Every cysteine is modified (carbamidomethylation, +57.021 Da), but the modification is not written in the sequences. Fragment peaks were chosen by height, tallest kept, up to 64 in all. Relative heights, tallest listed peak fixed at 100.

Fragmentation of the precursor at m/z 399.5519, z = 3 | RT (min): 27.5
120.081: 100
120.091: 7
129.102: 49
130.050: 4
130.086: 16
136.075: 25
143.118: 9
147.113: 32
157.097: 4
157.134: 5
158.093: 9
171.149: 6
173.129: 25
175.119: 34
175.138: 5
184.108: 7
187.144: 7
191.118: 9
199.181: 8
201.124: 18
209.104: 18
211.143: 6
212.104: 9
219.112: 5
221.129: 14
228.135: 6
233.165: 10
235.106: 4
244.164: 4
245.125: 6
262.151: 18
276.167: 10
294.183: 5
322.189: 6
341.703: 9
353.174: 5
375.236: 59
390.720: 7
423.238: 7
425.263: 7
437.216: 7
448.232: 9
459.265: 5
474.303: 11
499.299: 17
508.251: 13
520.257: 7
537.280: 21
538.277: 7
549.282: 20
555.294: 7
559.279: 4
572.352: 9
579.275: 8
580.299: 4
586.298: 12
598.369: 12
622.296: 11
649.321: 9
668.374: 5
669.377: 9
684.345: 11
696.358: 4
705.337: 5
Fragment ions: 158.093 (y1-NH3); 175.119 (y1); 209.104 (b2); 219.112 (b4^2); 245.125 (y2-NH3); 262.151 (y2); 322.189 (b3); 353.174 (b7-H2O^2); 375.236 (y3); 437.216 (b4); 474.303 (y4); 508.251 (b5); 622.296 (b6); 705.337 (b7-H2O)
Candidate peptides: {"AHLDANTVLSR": "confident"}
Calculated mass: 1195.6309 Da | Error: +2.4 ppm | Explained intensity: 25% | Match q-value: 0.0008 | Cleavage: one end was not made by the enzyme | Order not shown by the fragments: A1-H2

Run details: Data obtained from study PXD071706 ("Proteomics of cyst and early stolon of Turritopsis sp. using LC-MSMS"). Experimental condition: organism: Turritopsis sp; material: early stolon; treatment: mechanical injury. Protein cleavage by trypsin. Peptides were fragmented with HCD and the spectra were recorded on LTQ Orbitrap.